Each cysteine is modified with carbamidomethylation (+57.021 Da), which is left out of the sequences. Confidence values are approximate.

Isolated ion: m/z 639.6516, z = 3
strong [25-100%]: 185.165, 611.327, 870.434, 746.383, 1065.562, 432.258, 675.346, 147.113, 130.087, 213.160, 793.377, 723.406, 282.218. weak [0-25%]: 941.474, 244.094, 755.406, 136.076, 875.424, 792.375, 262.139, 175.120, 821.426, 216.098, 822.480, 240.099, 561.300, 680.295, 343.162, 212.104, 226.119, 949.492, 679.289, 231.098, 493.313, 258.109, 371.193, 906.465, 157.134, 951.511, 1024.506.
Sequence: LQRELDDATEANEGLSR
Confidence in the match: 0.99
Formula: C77H129N25O32; Calculated mass: 1915.9235 Da; Error: +4.9 ppm; Share of listed intensity explained: 27%; Backbone bonds with an ion: 9 of 16; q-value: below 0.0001; Taxon: Equus caballus; Precursor neutral mass: 1915.933 Da; Stretches of unproven order: L1-D6, G14-S16
Labelled peaks: y1 = 175.120 | y4 = 432.258 | y5 = 561.300 | y6 = 675.346 | y7 = 746.383 | b6 = 755.406 | b7 = 870.434 | y8 = 875.424 | b8 = 941.474 | b9-18 = 1024.506
Another precursor seems to contribute: LVNEVTEFAKK, charge 2, m/z 639.36; its peaks: y1 = 147.113 | b2 = 213.160 | y4 = 493.313 | y6 = 723.406 | y7 = 822.480 | y8 = 951.511 | y9 = 1065.562

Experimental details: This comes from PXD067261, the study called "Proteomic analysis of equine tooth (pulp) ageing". Species sampled: Equus caballus. Experimental condition: material: dental pulp of cheek tooth; extract: guanidine hydrochloride extract. The digestion used trypsin. Run on Q Exactive HF.